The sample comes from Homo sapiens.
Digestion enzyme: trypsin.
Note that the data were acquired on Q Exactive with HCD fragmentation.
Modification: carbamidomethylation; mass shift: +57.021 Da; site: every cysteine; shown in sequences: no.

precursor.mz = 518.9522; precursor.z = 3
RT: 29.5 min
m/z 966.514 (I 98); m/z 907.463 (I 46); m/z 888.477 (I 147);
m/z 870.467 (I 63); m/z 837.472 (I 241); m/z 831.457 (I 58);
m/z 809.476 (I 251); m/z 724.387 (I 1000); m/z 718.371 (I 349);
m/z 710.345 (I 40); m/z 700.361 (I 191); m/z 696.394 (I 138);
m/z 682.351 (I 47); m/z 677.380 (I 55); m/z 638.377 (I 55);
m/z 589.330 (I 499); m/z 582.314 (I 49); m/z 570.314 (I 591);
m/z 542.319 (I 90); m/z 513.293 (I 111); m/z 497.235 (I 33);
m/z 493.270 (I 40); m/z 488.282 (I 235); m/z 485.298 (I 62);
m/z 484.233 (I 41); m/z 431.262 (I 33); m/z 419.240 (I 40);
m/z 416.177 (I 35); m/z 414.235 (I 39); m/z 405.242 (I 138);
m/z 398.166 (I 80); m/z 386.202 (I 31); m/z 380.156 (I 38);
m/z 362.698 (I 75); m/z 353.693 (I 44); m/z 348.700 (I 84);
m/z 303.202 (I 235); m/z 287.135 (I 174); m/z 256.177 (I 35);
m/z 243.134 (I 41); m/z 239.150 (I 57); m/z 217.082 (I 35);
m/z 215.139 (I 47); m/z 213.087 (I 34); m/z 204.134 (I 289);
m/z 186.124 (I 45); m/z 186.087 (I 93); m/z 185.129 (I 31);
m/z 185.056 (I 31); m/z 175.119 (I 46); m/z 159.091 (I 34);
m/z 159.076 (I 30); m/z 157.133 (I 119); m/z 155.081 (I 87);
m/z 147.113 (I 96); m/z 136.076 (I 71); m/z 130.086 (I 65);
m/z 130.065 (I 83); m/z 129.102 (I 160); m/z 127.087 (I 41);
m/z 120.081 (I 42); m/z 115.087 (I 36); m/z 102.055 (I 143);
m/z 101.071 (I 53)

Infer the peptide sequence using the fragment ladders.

Precursor neutral mass is 1553.835 Da (m/z 518.9522, charge state 3+).

y series, C-terminal residue first, counted from water plus a proton (19.018):
y1 147.113: +128.095 = K
y2 204.134: +57.021 = G
y3 303.202: +99.068 = V
y4 431.262: +128.060 = Q
y5 488.282: +57.020 = G
y6 589.330: +101.048 = T
y7 718.371: +129.041 = E
y8 831.457: +113.086 = L/I
y9 888.477: +57.020 = G
Whole peptide (MH+) minus the last y ion: 666.37 = a stretch of undetermined residues

b-ion ladder, read starting at the N-terminus, from a single proton (1.007):
b2 256.177: +255.170 = a mass that would fit R + V
b4 513.293: +257.116 = a mass that would fit A + W, or E + Q
b5 570.314: +57.021 = G
b7 724.387: +154.073 = a mass that would fit G + P
b8 837.472: +113.085 = L/I
b9 966.514: +129.042 = E

Given the precursor mass, the b ion at 570.314 and the y ion at 888.477 break bonds that are 97.06 apart: P

Result: [255.170 Da][257.116 Da]GPGLETGQVGK, incomplete where a mass is shown. L stands for leucine or isoleucine, which have the same mass.

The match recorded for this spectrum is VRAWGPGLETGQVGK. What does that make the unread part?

255.170 = VR (calculated 255.170)
257.116 = AW (calculated 257.116)
The peptide's calculated mass is 1553.831 Da.

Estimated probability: 99%
Labelled peaks:
- 724.387: b7
- 570.314: b5
- 589.330: y6
- 718.371: y7
- 204.134: y2
- 809.476: a8
- 837.472: b8
- 488.282: y5
- 303.202: y3
- 700.361: y7-H2O
- 287.135: int TGQ
- 129.102: y1-H2O
- 888.477: y9
- 102.055: imm E
- 696.394: a7
- 513.293: b4
- 966.514: b9
- 147.113: y1
- 186.087: int GQ
- 542.319: a5
- 155.081: int GP
- 362.698: b7++
- 130.086: y1-NH3
- 870.467: y9-H2O
- 485.298: a4
- 831.457: y8
- 239.150: b2-NH3
- 101.071: imm Q
- 215.139: int LE-CO
- 186.124: y2-H2O
- 353.693: b7-H2O++
- 120.081: b2-NH3++
- 127.087: int GP-CO
- 243.134: int LE
- 493.270: y10++
- 419.240: b8++
- 414.235: y4-NH3
- 256.177: b2
- 416.177: int ETGQ
- 159.091: imm W
- 431.262: y4
- 386.202: int TGQV
- 159.076: int TG